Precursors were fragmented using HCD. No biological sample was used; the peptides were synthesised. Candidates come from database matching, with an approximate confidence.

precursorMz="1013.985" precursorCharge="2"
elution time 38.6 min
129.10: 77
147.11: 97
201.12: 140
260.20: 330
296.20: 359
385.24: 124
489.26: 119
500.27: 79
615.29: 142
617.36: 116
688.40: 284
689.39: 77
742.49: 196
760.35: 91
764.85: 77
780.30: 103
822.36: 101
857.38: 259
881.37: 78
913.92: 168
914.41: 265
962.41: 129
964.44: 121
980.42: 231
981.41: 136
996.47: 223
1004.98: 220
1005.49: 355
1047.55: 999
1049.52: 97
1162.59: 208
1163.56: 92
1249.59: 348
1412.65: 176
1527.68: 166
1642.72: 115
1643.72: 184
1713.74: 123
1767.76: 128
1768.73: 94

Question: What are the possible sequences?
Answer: VTIADDYSDPFDAKNDLK
P(correct): 0.99
Runners-up: nothing close

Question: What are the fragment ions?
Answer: 147.11 -> y1 +K | 260.20 -> y2 +L | 489.26 -> y4 +ND | 617.36 -> y5 +K | 688.40 -> y6 +A | 1047.55 -> y9 +PFD | 1162.59 -> y10 +D | 1249.59 -> y11 +S | 1412.65 -> y12 +Y | 1527.68 -> y13 +D | 1642.72 -> y14 +D | 1713.74 -> y15 +A | 857.38 -> y15++ | 913.92 -> y16++ +I | 964.44 -> y17++ +T | 201.12 -> b2 +VT | 385.24 -> b4 +IA | 500.27 -> b5 +D | 615.29 -> b6 +D | 980.42 -> b9 +YSD | 1767.76 -> b16 | 129.10 -> y1-H2O | 296.20 -> b3-H2O | 760.35 -> b7-H2O | 962.41 -> b9-H2O | 1004.98 -> precursor-H2O++ | 1005.49 -> precursor-H2O++ isotope | 1643.72 -> y14 isotope

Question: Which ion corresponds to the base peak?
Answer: m/z 1047.55 = y9; the last 9 residues (PFDAKNDLK), charge 1+.

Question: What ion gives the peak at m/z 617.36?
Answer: m/z 617.36 is due to y5, that is, the last 5 residues (KNDLK), charge 1+.

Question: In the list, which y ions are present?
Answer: y1, y2, y4, y5, y6, y9, y10, y11, y12, y13, y14, y15, y16 and y17.